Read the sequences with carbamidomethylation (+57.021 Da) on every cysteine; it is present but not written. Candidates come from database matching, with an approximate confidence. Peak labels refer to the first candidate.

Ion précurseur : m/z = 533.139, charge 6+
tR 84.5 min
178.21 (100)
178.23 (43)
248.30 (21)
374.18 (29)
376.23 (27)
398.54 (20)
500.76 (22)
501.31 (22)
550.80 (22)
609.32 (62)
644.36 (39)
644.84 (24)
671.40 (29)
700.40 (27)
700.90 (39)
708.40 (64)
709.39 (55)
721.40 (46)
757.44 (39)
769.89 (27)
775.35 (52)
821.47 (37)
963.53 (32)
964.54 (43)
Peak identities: 376.23: y6(2+), 501.31: y4, 550.80: y9(2+), 700.40: y12(2+), 700.90: y12(2+) isotope, 821.47: y22(3+), 963.53: y8
Putative peptide: TPIHVAISSQHGVIIQLLVSHPDIHLNVR
Assignment confidence: 60%
Not ruled out: none found
Measured neutral mass: 3192.790 Da

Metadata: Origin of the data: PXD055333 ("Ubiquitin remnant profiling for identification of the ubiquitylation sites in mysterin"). The sample originates from Homo sapiens. Enzyme: trypsin. Instrument and fragmentation method: Orbitrap Fusion Lumos, HCD.